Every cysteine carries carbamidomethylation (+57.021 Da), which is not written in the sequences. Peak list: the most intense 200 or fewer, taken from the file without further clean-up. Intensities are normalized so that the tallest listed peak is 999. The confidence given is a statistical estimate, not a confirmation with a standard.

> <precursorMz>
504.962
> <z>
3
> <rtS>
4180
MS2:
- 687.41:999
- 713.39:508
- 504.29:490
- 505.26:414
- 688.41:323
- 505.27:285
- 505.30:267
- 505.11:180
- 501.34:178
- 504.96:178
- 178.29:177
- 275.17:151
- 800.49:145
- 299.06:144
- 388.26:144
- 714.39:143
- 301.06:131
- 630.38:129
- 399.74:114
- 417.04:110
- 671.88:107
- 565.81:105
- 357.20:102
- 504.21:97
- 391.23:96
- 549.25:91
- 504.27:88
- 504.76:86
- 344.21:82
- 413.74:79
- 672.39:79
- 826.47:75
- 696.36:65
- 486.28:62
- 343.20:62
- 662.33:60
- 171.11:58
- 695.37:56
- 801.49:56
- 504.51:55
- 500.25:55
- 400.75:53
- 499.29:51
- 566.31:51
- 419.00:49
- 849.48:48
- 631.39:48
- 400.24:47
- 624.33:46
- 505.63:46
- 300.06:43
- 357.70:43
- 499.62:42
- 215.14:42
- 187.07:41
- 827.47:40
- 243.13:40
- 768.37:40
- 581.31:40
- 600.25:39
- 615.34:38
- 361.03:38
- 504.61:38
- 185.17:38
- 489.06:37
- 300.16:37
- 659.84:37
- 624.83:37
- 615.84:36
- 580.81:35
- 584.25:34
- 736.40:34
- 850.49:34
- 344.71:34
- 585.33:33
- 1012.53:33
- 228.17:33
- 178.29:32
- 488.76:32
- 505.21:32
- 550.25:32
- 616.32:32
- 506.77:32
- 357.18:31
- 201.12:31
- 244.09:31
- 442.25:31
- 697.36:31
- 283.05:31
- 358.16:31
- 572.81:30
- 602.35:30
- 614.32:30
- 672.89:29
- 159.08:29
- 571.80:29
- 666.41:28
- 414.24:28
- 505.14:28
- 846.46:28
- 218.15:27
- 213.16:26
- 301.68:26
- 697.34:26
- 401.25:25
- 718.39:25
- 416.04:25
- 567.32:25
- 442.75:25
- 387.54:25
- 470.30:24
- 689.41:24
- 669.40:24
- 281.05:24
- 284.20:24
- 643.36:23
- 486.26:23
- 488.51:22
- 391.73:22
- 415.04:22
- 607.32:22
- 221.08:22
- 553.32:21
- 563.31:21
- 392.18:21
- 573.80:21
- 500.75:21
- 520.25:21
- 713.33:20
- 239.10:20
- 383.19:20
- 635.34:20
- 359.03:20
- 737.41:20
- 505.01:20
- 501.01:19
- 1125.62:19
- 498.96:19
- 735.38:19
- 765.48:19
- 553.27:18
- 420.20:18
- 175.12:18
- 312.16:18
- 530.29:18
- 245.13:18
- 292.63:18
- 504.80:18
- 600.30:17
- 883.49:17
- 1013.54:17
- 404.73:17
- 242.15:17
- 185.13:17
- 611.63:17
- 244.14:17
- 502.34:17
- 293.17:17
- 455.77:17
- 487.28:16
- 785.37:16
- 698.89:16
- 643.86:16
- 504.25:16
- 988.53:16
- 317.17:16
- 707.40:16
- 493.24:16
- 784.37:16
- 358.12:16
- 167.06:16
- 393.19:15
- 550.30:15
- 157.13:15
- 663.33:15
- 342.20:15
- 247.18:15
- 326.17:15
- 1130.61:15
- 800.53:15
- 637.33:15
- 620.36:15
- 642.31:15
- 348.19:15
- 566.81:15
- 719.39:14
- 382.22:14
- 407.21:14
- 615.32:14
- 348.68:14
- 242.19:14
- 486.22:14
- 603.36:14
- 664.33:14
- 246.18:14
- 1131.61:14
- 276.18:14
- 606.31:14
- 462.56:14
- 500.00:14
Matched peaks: y(2) at 218.15 | y(3) at 275.17 | y(4) at 388.26 | y(5) at 501.34 | y(6) at 630.38 | y(7) at 687.41 | y(7) 2+ at 344.21 | y(8) at 800.49 | y(12) 2+ at 643.36 | y(13) 2+ at 707.40 | b(2) at 228.17 | b(4) at 470.30 | b(5) at 585.33 | b(5) 2+ at 293.17 | b(6) at 713.39 | b(6) 2+ at 357.20 | b(7) at 826.47 | b(7) 2+ at 413.74 | b(8) at 883.49 | b(8) 2+ at 442.25 | b(9) at 1012.53 | b(9) 2+ at 506.77 | b(10) at 1125.62 | b(10) 2+ at 563.31 | y(2)-NH3 at 201.12 | y(7)-H2O at 669.40 | y(9)-H2O 2+ at 455.77 | y(13)-NH3 2+ at 698.89 | b(6)-H2O at 695.37 | b(6)-NH3 at 696.36 | b(6)-H2O 2+ at 348.19 | b(6)-NH3 2+ at 348.68 | b(7)-H2O 2+ at 404.73 | parent-H2O 3+ at 498.96 | parent-NH3 3+ at 499.29 | parent 3+ at 504.96 | int(GE-CO) at 159.08 | int(IG) at 171.11 | int(GE) at 187.07 | int(IE-CO) at 215.14 | int(QI) at 242.15 | int(KI) at 242.19 | int(IE) at 243.13 | int(DQ) at 244.09 | int(ILG) at 284.20 | int(IGE) at 300.16 | int(DQI) at 357.18 | int(IED) at 358.16 | int(IEDQ) at 486.22 | int(KIED) at 486.26 | y(3) 13C at 276.18 | y(7) 2+ 13C at 344.71 | b(6) 2+ 13C at 357.70 | b(7) 2+ 13C at 414.24 | b(8) 2+ 13C at 442.75 | parent-NH3 3+ 13C at 499.62 | y(5) 13C at 502.34 | y(6) 13C at 631.39 | y(12) 2+ 13C at 643.86 | y(7) 13C at 688.41 | y(7) 13C2 at 689.41 | b(6)-NH3 13C at 697.36 | b(6) 13C at 714.39 | y(8) 13C at 801.49 | b(7) 13C at 827.47 | b(9) 13C at 1013.54
Rank 1: VKIEDQIGEILGAK
Assignment confidence: 0.99
PTMs: none | Formula: C67H117N17O22 | Matched intensity: 44% | Cleavages seen: 11 of 13 | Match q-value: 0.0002 | Protein match: Ethanolamine ammonia-lyase small subunit (eutC, Q8XEH3) | Position in protein: 207-220 | Taxon: Escherichia coli | Order taken from the database: I3-E4, A13-K14

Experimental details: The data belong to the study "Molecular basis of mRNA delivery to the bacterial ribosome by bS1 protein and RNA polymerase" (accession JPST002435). Organism(s): Escherichia coli. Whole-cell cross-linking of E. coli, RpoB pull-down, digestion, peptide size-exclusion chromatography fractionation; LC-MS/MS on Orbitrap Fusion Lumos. Sample conditions: fraction: peptide SEC fraction 9. Protein digestion was performed with trypsin. Spectra from Orbitrap Fusion Lumos, fragmentation method HCD.